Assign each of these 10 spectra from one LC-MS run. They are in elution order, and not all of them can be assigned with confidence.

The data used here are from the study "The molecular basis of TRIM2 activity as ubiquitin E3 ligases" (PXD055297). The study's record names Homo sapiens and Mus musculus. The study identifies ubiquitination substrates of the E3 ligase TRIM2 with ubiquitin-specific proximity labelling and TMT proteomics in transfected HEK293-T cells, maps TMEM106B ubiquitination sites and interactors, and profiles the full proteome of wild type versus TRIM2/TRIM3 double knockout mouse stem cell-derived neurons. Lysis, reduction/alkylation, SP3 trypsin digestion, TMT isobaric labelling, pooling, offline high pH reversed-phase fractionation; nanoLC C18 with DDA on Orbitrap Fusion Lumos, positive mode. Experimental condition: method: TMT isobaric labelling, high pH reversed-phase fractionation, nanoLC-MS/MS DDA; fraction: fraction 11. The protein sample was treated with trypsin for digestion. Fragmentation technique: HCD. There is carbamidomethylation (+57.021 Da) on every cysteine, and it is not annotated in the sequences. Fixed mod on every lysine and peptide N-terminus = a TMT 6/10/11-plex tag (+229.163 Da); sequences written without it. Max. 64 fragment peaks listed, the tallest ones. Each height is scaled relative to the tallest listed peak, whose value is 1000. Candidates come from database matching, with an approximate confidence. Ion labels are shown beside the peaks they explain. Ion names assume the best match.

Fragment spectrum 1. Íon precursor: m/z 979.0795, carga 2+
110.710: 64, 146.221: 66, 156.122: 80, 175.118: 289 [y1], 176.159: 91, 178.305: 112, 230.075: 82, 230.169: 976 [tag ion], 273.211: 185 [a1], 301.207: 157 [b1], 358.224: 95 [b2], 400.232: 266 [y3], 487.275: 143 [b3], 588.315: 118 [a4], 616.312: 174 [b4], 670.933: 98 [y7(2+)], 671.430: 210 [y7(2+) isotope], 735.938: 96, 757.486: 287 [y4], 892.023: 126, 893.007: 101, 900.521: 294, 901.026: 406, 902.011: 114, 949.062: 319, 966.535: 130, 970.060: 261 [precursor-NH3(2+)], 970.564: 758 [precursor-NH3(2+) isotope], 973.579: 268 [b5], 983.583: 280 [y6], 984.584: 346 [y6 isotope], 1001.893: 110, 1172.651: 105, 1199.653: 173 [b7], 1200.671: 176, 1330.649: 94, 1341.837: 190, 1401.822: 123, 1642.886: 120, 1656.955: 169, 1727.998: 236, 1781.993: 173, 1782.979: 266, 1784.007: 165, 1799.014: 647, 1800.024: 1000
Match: AGEEKPEKPQR selected as M+1
Probability: 99%

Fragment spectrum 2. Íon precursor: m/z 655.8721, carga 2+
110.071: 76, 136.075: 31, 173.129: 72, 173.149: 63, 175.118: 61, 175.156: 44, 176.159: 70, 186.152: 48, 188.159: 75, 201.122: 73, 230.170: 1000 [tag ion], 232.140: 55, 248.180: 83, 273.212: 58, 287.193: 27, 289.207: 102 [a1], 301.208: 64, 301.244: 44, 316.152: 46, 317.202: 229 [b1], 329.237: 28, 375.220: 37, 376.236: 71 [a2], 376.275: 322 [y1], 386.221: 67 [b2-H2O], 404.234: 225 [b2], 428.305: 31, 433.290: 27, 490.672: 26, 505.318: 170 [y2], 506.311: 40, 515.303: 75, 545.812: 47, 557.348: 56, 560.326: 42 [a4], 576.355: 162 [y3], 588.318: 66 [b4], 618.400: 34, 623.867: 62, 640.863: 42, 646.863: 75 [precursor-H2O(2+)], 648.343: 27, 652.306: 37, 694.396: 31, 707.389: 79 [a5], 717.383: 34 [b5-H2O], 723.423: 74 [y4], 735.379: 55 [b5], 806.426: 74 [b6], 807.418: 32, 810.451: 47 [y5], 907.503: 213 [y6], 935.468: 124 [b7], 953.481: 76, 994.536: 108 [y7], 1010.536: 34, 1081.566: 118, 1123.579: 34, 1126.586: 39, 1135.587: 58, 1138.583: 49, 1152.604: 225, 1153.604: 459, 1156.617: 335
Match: SSPSFAEK
Probability: 99%

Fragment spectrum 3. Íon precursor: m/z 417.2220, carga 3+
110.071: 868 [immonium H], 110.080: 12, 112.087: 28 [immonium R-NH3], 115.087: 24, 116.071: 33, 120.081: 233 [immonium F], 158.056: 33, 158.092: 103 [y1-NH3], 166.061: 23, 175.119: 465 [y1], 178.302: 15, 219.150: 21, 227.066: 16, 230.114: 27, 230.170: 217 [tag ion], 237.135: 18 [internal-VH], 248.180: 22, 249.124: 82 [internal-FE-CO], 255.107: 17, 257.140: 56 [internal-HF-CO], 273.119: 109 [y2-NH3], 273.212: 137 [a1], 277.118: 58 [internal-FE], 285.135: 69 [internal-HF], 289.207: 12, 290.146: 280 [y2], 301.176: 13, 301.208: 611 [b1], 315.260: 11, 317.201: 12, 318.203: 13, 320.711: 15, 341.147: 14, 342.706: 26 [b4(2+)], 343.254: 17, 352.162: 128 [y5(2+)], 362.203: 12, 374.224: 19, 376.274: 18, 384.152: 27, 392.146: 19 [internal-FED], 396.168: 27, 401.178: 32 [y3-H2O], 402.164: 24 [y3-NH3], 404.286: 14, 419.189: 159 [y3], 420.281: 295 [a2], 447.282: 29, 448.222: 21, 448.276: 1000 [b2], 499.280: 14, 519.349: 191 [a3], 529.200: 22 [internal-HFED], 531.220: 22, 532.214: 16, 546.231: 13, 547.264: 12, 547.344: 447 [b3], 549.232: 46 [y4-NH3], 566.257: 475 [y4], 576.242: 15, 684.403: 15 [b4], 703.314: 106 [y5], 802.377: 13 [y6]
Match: AFVHFEDR
Probability: 99%

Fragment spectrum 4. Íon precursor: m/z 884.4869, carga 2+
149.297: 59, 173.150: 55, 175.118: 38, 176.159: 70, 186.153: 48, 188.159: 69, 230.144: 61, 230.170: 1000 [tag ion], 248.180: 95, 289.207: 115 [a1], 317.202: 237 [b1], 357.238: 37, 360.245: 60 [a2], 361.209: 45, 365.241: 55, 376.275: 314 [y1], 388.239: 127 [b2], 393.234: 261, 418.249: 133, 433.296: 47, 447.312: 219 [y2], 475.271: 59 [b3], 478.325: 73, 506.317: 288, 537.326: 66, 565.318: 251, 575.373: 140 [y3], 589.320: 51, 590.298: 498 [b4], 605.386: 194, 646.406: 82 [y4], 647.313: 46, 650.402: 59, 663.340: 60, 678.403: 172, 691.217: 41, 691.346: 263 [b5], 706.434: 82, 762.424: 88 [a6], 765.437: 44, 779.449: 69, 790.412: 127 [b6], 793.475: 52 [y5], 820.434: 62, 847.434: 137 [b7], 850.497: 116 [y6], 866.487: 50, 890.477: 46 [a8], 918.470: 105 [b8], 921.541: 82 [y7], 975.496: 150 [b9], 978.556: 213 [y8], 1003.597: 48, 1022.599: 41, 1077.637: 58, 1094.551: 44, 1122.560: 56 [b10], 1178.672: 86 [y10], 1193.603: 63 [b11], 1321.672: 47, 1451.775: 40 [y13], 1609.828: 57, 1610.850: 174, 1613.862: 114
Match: SASDTVGAGFAQAK
Probability: 99%

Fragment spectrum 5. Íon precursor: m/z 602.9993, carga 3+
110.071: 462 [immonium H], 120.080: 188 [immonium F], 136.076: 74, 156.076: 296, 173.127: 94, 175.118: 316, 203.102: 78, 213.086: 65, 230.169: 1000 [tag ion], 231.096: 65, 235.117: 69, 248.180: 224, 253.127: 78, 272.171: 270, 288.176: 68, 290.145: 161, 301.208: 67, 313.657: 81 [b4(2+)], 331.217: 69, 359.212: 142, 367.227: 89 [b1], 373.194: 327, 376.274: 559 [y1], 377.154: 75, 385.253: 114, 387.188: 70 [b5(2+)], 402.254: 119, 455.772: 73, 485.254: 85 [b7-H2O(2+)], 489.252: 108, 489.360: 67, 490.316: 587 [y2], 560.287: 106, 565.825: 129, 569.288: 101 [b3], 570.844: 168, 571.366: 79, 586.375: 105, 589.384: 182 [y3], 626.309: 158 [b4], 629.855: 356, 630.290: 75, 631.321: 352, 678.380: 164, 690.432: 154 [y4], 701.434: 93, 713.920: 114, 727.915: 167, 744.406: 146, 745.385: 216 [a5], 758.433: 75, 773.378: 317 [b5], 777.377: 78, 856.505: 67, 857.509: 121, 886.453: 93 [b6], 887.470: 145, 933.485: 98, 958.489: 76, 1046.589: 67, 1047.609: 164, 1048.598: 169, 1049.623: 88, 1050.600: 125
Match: HSDGFLTETVNK selected as M+1
Probability: 99%

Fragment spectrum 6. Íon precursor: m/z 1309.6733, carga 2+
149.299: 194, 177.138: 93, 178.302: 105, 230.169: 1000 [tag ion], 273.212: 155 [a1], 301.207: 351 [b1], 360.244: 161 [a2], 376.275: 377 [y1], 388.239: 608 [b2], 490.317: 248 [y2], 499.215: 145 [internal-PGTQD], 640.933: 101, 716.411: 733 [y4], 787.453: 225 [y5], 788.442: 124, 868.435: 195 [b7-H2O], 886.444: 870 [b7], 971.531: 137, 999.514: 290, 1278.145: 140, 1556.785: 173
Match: ASPGTQDLPGIQTGMM(+15.99)APENK selected as M+1
Probability: 30%
Competing matches: ASPGTQDLPGIQTGM(+15.99)MAPENK selected as M+1, 30%; ASPGTQDLP(+15.99)GIQTGMMAPENK selected as M+1, 25%

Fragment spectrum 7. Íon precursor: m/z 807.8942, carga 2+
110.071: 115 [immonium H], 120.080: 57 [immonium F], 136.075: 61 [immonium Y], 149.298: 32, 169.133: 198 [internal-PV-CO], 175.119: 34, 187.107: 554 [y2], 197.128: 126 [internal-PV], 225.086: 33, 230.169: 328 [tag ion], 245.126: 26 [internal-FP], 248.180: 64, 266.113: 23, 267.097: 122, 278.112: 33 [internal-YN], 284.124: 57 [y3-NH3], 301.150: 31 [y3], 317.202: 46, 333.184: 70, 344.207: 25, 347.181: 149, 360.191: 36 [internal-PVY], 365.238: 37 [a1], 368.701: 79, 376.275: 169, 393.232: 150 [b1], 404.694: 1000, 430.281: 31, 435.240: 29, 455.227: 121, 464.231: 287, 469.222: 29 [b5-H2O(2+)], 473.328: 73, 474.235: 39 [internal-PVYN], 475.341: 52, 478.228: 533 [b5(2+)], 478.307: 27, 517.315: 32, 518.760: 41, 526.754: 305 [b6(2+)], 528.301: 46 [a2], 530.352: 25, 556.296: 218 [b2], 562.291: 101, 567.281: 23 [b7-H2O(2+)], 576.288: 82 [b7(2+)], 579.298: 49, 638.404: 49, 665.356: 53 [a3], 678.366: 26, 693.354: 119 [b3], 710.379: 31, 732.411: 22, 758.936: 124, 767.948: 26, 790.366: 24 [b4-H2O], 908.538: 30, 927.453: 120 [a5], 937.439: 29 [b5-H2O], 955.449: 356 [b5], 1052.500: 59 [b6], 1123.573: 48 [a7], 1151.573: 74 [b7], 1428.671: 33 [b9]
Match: YYHDFPVYNPA
Probability: 99%

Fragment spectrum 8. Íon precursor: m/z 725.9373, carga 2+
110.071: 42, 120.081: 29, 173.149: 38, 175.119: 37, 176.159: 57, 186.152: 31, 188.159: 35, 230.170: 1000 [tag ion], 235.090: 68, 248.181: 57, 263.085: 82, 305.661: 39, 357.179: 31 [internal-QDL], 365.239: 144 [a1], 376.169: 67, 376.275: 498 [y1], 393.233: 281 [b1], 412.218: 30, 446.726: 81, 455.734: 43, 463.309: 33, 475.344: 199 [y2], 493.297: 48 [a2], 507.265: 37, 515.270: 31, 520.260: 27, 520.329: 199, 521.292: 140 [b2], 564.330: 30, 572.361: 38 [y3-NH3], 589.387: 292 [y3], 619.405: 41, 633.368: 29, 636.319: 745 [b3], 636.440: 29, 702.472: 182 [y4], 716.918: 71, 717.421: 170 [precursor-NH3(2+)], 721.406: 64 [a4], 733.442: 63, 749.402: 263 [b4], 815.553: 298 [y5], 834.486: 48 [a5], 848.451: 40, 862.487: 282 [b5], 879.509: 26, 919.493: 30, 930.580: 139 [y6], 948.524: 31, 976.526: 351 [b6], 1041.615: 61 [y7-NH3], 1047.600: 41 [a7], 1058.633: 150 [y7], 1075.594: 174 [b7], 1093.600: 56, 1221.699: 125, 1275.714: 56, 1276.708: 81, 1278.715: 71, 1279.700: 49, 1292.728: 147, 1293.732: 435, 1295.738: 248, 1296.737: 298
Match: YQDLLNVK
Probability: 99%

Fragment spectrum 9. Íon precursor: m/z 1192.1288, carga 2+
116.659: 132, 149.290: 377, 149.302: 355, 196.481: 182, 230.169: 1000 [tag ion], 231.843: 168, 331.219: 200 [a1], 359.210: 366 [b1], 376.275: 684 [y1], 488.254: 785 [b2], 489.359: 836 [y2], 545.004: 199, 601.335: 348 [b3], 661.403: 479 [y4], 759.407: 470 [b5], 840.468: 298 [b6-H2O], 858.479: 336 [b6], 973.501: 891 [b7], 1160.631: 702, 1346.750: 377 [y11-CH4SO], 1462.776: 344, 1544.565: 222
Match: EELGTVN(+0.98)GM(+15.99)TITMVGDLK
Probability: 90%

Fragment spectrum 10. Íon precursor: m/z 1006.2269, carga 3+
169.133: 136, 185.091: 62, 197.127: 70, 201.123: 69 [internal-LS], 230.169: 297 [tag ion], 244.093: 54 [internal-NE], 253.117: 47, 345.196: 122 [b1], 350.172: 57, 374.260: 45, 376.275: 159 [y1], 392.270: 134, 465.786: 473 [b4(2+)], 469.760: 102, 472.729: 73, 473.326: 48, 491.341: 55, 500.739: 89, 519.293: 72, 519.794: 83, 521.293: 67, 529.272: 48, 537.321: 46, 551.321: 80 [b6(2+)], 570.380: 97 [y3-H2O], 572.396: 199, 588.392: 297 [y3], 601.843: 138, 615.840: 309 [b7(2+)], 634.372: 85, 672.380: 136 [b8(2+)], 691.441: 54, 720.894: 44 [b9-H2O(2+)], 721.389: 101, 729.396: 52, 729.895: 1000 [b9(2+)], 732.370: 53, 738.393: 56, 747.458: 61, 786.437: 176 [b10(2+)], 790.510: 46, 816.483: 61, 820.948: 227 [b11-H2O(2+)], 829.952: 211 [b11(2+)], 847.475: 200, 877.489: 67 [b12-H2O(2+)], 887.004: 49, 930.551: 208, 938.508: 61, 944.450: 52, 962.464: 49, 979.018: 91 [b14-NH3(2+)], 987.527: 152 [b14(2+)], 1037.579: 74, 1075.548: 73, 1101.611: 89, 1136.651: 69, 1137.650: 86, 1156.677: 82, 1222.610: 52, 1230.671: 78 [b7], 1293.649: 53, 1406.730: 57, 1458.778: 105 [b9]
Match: DKLDGNELDLSLSDLNEVP(+15.99)VK
Probability: 60%
Competing matches: something else, 40%